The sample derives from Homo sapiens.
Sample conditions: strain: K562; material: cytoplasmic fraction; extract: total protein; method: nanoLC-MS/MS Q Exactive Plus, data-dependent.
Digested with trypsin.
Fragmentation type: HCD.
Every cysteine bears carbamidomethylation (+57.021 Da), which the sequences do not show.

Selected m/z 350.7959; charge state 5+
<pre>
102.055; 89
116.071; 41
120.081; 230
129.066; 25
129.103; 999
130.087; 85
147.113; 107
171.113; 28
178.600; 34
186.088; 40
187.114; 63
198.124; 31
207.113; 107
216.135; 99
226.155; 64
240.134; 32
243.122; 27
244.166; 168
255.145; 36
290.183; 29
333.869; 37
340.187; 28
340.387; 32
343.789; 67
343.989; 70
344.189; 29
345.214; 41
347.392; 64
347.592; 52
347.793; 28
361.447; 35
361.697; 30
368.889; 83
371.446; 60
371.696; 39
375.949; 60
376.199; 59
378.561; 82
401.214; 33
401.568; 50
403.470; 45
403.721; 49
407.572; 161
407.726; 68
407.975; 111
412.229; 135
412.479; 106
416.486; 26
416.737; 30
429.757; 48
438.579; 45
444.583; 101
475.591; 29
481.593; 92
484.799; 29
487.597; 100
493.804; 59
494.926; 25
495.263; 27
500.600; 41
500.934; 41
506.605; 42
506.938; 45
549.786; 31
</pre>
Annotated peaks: 147.113 = y1, 244.166 = y2, 345.214 = y3, 429.757 = y7++, 493.804 = y8++, 378.561 = y9+++, 407.572 = y10+++, 216.135 = b2, 401.214 = b4, 129.103 = y1-H2O, 130.087 = y1-NH3, 226.155 = y2-H2O, 484.799 = y8-H2O++, 198.124 = b2-H2O, 255.145 = b3-H2O, 347.392 = precursor-NH3^5, 102.055 = immonium E, 120.081 = immonium F, 347.592 = precursor-NH3^5 isotope, 347.793 = precursor-NH3^5 2nd isotope
Peptide matches:
* SKGQESFKKQEKTPK - very high, 99%
Modified residues: none
Formula: C76H128N22O25
Bond coverage: 9 of 14
Protein's organism: Homo sapiens
Order not fixed by the main ion series: S1-K2, G3-Q4, K9-K12